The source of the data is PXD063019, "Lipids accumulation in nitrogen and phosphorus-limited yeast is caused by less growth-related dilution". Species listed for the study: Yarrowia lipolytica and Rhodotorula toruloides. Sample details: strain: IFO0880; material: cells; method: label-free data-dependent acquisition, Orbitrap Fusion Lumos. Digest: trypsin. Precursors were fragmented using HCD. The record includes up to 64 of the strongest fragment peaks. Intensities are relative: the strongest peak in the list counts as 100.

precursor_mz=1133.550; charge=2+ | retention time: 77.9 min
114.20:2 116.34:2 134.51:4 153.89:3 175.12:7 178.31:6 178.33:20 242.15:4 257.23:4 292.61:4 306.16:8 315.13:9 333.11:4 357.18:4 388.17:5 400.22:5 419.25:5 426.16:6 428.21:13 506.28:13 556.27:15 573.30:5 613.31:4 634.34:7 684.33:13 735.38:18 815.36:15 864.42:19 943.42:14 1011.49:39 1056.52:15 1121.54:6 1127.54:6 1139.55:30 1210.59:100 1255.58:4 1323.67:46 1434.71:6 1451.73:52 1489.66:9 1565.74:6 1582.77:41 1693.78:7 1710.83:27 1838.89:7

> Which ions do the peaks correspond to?
175.12 -> y1; 242.15 -> internal LQ; 306.16 -> y2; 315.13 -> b4; 357.18 -> internal DLQ; 400.22 -> a5; 419.25 -> y3; 428.21 -> b5; 506.28 -> y4; 556.27 -> b6; 634.34 -> y5; 684.33 -> b7; 735.38 -> y6; 815.36 -> b8; 864.42 -> y7; 943.42 -> b9; 1011.49 -> y8; 1056.52 -> b10; 1121.54 -> y9-H2O; 1127.54 -> b11; 1139.55 -> y9; 1210.59 -> y10; 1323.67 -> y11; 1434.71 -> y12-NH3; 1451.73 -> y12; 1565.74 -> y13-NH3; 1582.77 -> y13; 1693.78 -> y14-NH3; 1710.83 -> y14; 1838.89 -> y15

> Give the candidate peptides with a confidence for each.
AAGDLQQMQIAQFETQSLMR
How sure: very strong, 99%